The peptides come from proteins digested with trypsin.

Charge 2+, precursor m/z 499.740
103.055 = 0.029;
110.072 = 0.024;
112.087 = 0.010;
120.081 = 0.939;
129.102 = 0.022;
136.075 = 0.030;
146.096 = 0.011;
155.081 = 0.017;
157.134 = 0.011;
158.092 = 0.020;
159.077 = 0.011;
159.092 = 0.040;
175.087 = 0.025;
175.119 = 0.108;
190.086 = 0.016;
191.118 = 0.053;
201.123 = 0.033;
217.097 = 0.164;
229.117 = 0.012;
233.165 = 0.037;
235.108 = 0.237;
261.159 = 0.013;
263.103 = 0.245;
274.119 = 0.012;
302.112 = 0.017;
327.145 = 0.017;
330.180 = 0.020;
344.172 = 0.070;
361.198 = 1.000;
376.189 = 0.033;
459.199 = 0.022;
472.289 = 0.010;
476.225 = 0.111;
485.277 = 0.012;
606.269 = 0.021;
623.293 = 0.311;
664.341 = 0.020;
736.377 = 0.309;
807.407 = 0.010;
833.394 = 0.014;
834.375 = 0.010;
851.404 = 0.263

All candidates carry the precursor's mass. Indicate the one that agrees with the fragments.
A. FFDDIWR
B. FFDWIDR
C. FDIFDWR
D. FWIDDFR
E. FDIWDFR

Option C.

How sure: confident
Peak identities: 112.087 -> imm. R-NH3 | 120.081 -> imm. F | 158.092 -> y1-NH3 | 159.092 -> imm. W | 175.119 -> y1 | 201.123 -> DI-CO internal | 229.117 -> DI internal | 233.165 -> IF-CO internal | 235.108 -> a2 | 261.159 -> IF internal | 263.103 -> b2 | 274.119 -> DW-CO internal | 302.112 -> DW internal | 344.172 -> y2-NH3 | 361.198 -> y2 | 376.189 -> b3 | 459.199 -> y3-NH3 | 476.225 -> y3 | 606.269 -> y4-NH3 | 623.293 -> y4 | 736.377 -> y5 | 833.394 -> y6-H2O | 834.375 -> y6-NH3 | 851.404 -> y6